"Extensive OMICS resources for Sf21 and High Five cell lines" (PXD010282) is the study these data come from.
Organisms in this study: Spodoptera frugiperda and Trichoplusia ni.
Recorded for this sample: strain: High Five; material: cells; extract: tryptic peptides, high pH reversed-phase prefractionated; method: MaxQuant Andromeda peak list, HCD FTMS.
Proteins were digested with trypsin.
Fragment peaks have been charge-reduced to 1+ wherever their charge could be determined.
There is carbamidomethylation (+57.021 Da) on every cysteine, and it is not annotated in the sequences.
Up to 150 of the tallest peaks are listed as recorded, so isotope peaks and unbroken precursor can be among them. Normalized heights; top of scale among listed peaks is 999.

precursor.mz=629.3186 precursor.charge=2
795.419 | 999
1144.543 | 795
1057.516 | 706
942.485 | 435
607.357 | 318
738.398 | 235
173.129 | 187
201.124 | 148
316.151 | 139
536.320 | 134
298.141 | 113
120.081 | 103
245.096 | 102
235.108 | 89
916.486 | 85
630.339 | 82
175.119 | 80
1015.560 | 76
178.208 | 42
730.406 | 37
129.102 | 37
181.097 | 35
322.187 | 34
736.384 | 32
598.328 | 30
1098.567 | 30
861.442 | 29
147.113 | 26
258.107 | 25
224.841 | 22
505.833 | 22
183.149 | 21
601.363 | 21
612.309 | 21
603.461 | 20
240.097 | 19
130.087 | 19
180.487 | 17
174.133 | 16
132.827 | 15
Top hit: ISDFGMATLFR
How sure: confident
Modifications: none
Molecular formula: C57H88N14O16S
Precursor mass error: +0.2 ppm
Bond coverage: 9 of 10
Observed mass: 1256.623 Da
Identified fragments:
* 120.08 = F immonium
* 173.13 = a(2)
* 174.13 = a(2) iso1
* 175.12 = y(1)
* 201.12 = b(2)
* 298.14 = b(3)-H2O
* 316.15 = b(3)
* 322.19 = y(2)
* 536.32 = y(4)
* 607.36 = y(5)
* 738.40 = y(6)
* 795.42 = y(7)
* 942.49 = y(8)
* 1057.52 = y(9)
* 1144.54 = y(10)